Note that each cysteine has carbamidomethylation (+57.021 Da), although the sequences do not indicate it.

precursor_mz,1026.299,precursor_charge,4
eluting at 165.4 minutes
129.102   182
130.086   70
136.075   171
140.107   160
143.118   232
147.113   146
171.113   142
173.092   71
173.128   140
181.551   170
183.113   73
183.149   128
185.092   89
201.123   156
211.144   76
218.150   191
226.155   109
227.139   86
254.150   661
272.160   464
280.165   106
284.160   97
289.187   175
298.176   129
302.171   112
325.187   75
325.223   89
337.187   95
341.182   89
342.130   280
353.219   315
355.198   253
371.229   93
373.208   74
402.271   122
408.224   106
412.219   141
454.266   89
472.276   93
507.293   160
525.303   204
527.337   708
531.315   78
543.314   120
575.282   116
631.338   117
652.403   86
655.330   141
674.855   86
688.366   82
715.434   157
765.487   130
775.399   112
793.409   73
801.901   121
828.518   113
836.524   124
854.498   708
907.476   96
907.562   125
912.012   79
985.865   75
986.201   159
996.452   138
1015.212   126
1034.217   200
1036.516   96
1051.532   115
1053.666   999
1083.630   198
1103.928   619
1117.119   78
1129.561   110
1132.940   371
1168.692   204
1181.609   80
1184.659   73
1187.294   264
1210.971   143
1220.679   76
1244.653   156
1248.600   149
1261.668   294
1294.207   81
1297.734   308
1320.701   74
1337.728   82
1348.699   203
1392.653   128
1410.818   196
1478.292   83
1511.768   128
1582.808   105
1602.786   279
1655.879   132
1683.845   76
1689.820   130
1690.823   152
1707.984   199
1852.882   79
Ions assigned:
- y1 +K, 147.113
- y2 +A, 218.150
- y3 +A, 289.187
- y4 +I, 402.271
- y5 +E, 531.315
- y6 +K[+56.0262], 715.434
- y7 +I, 828.518
- y9 +PK, 1053.666
- y9^2, 527.337
- y10 +D, 1168.692
- y11 +E, 1297.734
- y12 +L, 1410.818
- y15 +PSL, 1707.984
- y15^2, 854.498
- y16^2 +D, 912.012
- y19^2 +K[+56.0262]PE, 1117.119
- y22^2 +PWA, 1294.207
- y25^2 +PDR, 1478.292
- y25^3, 985.865
- y29^3, 1103.928
- y30^3 +S, 1132.940
- y31^3 +Y, 1187.294
- y32^3 +A, 1210.971
- b2 +GI, 171.113
- b3 +T, 272.160
- b4 +V, 371.229
- b5 +T, 472.276
- b6 +A, 543.314
- b8 +YS, 793.409
- b13, 1244.653
- y1-H2O, 129.102
- y1-NH3, 130.086
- y2-NH3, 201.123
- b3-H2O, 254.150
- b4-H2O, 353.219
- b5-H2O, 454.266
- b6-H2O, 525.303
- b7-H2O, 688.366
- b8-H2O, 775.399
- a2, 143.118
- internal TA, 173.092
- internal PL-CO, 183.149
- internal SP, 185.092
- internal PL, 211.144
- internal PK, 226.155
- internal SPL-H2O, 280.165
- internal TVT-H2O, 284.160
- internal SPL, 298.176
- internal TVT, 302.171
- internal DPK, 341.182
- internal PED, 342.130
- internal SPLG, 355.198
- internal TVTA, 373.208
- internal PKIK[+56.0262]E, 652.403
- internal PSLLED, 655.330
- internal PKIK[+56.0262]EI, 765.487
- Y immonium, 136.075
- y25^3 iso1, 986.201
Rank 1: GITVTAYSPLGSPDRPWAK[+56.0262]PEDPSLLEDPKIK[+56.0262]EIAAK
Probability: 0.85
Runners-up: anything else (0.15)
Mods: propionylation on K19 and propionylation on K32
Molecular formula: C187H297N45O58
Explained intensity: 69%
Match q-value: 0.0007
Measured neutral mass: 4101.167 Da
Residues whose order the peaks leave open: G1-I2, P9-S12, D14-R15, P16-A18, K19-E21, P23-L25, P29-K30

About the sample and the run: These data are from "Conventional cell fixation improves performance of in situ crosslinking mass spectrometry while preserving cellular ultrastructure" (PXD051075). Species listed for the study: Escherichia coli and Homo sapiens. Sample conditions: strain: A549; material: cells; treatment: no fixation; dose: 1 mM labeling reagent; time: 30 min labeling; medium: Ham's F-12K with 10% FBS. Cleavage enzyme: trypsin. Run on Orbitrap Eclipse, fragmented with HCD.